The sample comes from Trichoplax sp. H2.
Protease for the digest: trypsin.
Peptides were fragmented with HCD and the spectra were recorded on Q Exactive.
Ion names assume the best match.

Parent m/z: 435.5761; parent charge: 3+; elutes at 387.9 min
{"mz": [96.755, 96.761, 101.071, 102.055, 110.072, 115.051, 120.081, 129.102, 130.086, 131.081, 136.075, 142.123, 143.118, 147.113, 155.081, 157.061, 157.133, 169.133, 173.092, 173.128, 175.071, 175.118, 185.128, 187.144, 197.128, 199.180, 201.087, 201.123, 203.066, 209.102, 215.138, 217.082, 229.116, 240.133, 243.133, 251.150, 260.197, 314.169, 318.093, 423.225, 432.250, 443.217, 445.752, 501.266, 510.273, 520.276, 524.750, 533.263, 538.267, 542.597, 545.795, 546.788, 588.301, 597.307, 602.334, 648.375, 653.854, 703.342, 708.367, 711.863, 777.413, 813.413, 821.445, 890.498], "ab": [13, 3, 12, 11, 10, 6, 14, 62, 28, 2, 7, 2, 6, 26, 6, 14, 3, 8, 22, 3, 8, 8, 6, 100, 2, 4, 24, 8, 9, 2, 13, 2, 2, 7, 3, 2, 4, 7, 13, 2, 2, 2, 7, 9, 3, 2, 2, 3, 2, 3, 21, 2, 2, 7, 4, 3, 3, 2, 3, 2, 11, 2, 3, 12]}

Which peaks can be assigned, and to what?
102.055 immonium E | 129.102 y1-H2O | 130.086 y1-NH3 | 147.113 y1 | 157.133 int(LA-CO) | 173.092 int(AE-CO) | 185.128 int(LA) | 187.144 a2 | 197.128 b2-H2O | 201.087 int(AE) | 215.138 b2 | 243.133 int(EL) | 260.197 y2 | 314.169 int(LAE) | 445.752 y7^2 | 501.266 y8-H2O^2 | 510.273 y8^2 | 520.276 y4 | 545.795 y9^2 | 602.334 y10^2 | 648.375 y5 | 777.413 y6 | 890.498 y7

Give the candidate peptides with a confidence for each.
TLAELEKEMLK
Reliability: high, 99%

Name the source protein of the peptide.
Glycerol-3-phosphate dehydrogenase [NAD(+)] (TRIADDRAFT_38307, B3S8R2, Trichoplax adhaerens), residues 283 to 293.

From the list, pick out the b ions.
b2.

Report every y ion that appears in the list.
y1, y2, y4, y5, y6, y7, y8, y9 and y10.